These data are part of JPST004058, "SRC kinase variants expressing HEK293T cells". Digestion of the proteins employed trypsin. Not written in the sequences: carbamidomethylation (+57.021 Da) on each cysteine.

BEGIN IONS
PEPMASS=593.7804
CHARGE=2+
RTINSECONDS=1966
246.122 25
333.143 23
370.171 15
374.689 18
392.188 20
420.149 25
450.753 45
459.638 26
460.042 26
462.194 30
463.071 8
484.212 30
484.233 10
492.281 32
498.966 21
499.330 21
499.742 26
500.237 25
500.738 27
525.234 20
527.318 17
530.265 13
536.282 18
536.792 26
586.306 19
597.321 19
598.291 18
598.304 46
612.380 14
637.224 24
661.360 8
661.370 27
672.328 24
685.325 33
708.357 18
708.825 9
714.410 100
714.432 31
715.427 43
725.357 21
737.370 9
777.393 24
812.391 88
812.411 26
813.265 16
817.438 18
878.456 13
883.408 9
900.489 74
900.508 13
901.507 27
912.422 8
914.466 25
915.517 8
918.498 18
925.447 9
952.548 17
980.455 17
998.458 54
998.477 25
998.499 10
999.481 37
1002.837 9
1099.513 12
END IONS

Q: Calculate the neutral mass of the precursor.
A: Using (m/z − 1.00728) × 2, the mass is 1185.546 Da.

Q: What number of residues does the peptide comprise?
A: Peptide length = 10 residues.

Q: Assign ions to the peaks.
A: y4+ 484.212 | y6+ +QL 725.357 | y7+ +S 812.391 | y8+ +W 998.477 | y8++ 499.742 | y9+ +T 1099.513 | b4+ 462.194 | y5-H3PO4+ 499.330 | y7-H3PO4+ 714.410 | y8-H3PO4+ 900.489 | y8-H2O+ 980.455 | y8-H3PO4++ 450.753 | b6-H2O+ 685.325

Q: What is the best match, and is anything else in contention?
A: STWSQLS[Phospho]AVK - very strong

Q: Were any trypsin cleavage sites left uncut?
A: Zero.

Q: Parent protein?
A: Rho guanine nucleotide exchange factor 26 (ARHGEF26, Q96DR7), residues 416 to 425.